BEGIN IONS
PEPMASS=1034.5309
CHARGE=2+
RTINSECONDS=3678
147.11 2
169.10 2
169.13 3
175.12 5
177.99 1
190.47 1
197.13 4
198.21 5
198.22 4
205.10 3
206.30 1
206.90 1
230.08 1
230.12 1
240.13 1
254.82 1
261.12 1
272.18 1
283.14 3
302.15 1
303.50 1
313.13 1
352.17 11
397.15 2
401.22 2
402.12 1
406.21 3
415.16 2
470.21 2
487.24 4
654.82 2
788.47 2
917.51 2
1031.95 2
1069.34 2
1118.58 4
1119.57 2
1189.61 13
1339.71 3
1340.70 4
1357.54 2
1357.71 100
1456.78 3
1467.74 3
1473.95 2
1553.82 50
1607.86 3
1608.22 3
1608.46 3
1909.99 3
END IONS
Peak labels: 175.12: y(1)+ +R, 788.47: y(7)+, 917.51: y(8)+ +E, 1118.58: y(10)+ +SN, 1189.61: y(11)+ +A, 1357.71: y(13)+ +PA, 1456.78: y(14)+ +V, 1553.82: y(15)+ +P, 205.10: b(2)+ +FG, 352.17: b(3)+ +F, 1339.71: y(13)-H2O+, 169.10: internal-PA, 169.13: internal-PV-CO, 197.13: internal-PV, 230.12: internal-QT, 240.13: internal-PAA, 261.12: internal-YP
Peptide: FGFYPVPAASNEQTTVLAR - 99%
Mods: none
Mass error: +2.3 ppm
Matched intensity: 75%
Backbone bonds with an ion: 10 of 18
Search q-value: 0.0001
Protein match: protein O-GlcNAcase (G4LUF3)
Residues: 1072-1090
Taxon: Schistosoma mansoni
Order taken from the database: F1-G2, P7-A8, S10-N11, Q13-A18

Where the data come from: Taxon: Schistosoma mansoni. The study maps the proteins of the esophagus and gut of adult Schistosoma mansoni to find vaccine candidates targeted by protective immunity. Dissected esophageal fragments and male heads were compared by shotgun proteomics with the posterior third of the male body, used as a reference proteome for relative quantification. Adult worms perfused from mice at 45 days, fixed in RNAlater, microdissected; sonicated, RapiGest denaturation, reduction/alkylation, trypsin digestion; nano-LC-MS/MS DDA on Q Exactive HF, Orbitrap Fusion (CID/HCD) or Q Exactive (geLC). Sample conditions: material: esophageal fragment; time: adult, 45 days after mouse infection. The sample was digested using trypsin.